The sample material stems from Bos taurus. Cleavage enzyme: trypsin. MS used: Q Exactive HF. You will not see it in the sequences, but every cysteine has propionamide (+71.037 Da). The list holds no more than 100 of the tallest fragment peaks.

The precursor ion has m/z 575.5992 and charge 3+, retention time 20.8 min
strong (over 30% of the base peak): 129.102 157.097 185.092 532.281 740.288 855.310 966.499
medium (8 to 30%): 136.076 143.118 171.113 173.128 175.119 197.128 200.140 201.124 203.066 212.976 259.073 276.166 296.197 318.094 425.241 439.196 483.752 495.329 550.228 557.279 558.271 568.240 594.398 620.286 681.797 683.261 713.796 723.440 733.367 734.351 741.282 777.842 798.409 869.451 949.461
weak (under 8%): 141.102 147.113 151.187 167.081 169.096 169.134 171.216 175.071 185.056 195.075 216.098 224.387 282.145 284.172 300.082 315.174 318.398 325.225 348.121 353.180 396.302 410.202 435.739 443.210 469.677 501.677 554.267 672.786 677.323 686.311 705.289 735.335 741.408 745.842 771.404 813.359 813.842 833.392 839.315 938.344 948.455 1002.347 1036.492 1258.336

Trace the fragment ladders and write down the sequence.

Neutral precursor mass: 1723.776 Da, from m/z 575.5992 at charge 3+.

The y series is read from the C-terminus and starts from water plus a proton (19.018):
y1 175.119: +156.101 = R
y2 276.166: +101.047 = T
y3 439.196: +163.030 = M(+31.99)
y4 568.240: +129.044 = E
y5 683.261: +115.021 = D
y6 740.288: +57.027 = G
y7 855.310: +115.022 = D
y8 1002.347: +147.037 = M(+15.99)
Beyond the last y ion, up to the whole peptide (MH+): 722.44 = an unresolved gap

b series read N-terminus first; origin at a proton (1.007):
b2 171.113: +170.106 = possibly A + V, or G + L/I (order not shown)
b 495.329: +324.216 = an unresolved gap
b 594.398: +99.069 = V
b 723.440: +129.042 = E

These singly charged ions give only part of the sequence: [170.106][324.216]VEM(ox)DGDEM(diox)TR.

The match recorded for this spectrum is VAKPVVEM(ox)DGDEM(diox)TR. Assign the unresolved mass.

- VA: calculated 170.106, observed 170.106
- KPV: calculated 324.216, observed 324.216
The peptide's calculated mass is 1723.776 Da.

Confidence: highly likely
Peak labels: 175.119 [y1+], 276.166 [y2+], 439.196 [y3+], 568.240 [y4+], 683.261 [y5+], 740.288 [y6+], 855.310 [y7+], 1002.347 [y8+], 501.677 [y8++], 713.796 [y12++], 777.842 [y13++], 813.359 [y14++], 171.113 [b2+], 495.329 [b5+], 594.398 [b6+], 723.440 [b7+], 435.739 [b8++], 550.228 [y4-H2O+], 469.677 [y8-CH4SO++], 681.797 [y12-CH4SO++], 745.842 [y13-CH4SO++], 141.102 [b3-H2O++], 143.118 [a2+], 554.267 [parent-CH4SO+++], 296.197 [internal PVV], 325.225 [internal KPV], 425.241 [internal PVVE]